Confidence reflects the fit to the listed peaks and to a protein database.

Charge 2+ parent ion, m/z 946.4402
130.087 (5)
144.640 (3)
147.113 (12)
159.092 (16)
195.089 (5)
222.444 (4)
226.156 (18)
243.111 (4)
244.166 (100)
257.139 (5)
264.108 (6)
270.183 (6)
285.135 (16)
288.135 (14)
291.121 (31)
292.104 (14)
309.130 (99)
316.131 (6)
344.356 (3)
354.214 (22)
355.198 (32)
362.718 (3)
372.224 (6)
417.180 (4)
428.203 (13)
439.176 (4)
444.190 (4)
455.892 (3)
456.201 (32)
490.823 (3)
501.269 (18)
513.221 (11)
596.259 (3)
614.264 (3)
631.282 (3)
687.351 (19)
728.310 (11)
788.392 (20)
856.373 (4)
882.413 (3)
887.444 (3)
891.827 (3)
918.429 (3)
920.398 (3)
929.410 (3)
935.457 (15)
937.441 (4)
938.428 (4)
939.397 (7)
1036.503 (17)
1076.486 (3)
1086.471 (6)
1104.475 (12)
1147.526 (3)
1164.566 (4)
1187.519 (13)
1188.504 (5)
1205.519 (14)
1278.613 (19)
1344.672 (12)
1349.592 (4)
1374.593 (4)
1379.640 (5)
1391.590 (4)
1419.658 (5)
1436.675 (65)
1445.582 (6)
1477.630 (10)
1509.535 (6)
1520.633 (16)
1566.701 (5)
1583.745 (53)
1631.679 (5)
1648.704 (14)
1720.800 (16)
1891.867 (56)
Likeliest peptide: NGHFGTNQTFTWEQPK (0.99)
Modified residues: none
Monoisotopic mass: 1890.8649 Da
Mass error: +0.5 ppm
Bonds covered: 14 of 15
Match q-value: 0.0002
Measured neutral mass: 1890.866 Da
Stretches of unproven order: N1-G2
What each peak is:
ion	m/z
y1	147.113
y2	244.166
y3	372.224
y4	501.269
y5	687.351
y6	788.392
y7	935.457
y8	1036.503
y9	1164.566
y10	1278.613
y11	1379.640
y12	1436.675
y13	1583.745
y14	1720.800
b3	309.130
b4	456.201
b5	513.221
b6	614.264
b7	728.310
b8	856.373
b10	1104.475
b11	1205.519
b12	1391.590
b13	1520.633
b14	1648.704
y1-NH3	130.087
y2-H2O	226.156
y3-H2O	354.214
y3-NH3	355.198
y7-NH3	918.429
y9-NH3	1147.526
y12-NH3	1419.658
y13-NH3	1566.701
b3-H2O	291.121
b3-NH3	292.104
b4-NH3	439.176
b6-H2O	596.259
b9-H2O	939.397
b10-H2O	1086.471
b11-H2O	1187.519
b11-NH3	1188.504
b12-NH3	1374.593
b14-NH3	1631.679
a4	428.203
a10	1076.486
p-H2O++	937.441
p	1891.867
GH internal	195.089
HF-CO internal	257.139
HF internal	285.135
TW internal	288.135
WE internal	316.131
immonium W	159.092

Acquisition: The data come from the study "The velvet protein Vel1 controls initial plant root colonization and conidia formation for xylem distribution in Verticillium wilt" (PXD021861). organism=Verticillium dahliae JR2. Sample details: strain: JR2; material: mycelium; medium: potato dextrose medium; time: 72 h growth; extract: GFP-Trap affinity pull-down. Proteins were digested with trypsin. Instrument of acquisition: Q Exactive HF. Note that fragments of known charge are reported as if singly charged.